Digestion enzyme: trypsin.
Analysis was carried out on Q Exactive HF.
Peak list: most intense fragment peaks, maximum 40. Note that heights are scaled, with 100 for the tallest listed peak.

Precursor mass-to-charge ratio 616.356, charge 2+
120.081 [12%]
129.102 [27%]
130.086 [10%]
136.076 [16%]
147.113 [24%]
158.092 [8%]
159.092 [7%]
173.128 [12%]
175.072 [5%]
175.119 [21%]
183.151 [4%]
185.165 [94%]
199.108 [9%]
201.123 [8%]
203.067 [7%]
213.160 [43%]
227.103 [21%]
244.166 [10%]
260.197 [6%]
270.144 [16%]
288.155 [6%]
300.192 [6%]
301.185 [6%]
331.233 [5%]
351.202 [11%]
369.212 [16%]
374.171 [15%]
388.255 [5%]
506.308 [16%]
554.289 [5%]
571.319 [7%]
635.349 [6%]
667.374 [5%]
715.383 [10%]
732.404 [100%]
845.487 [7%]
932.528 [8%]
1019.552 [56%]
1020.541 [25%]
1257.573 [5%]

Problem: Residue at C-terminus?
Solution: Arginine, R.

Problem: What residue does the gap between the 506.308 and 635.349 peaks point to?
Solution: With a residue mass of 129.043, glutamate (E) matches the gap of 129.041.

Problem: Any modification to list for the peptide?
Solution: The answer is no.

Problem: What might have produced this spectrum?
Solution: LVSSIPEFIAR (near certain)

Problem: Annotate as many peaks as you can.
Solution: y1 175.119 | y4 506.308 | y5 635.349 | y6 732.404 | y7 845.487 | y8 932.528 | y9 1019.552 | b2 213.160 | b3 300.192 | y1-NH3 158.092 | y6-NH3 715.383 | b4-H2O 369.212 | a2 185.165 | internal SI-CO 173.128 | internal SS 175.072 | internal PE-CO 199.108 | internal SI 201.123 | internal PE 227.103 | internal SSI-H2O 270.144 | internal SSI 288.155 | internal PEF 374.171 | immonium F 120.081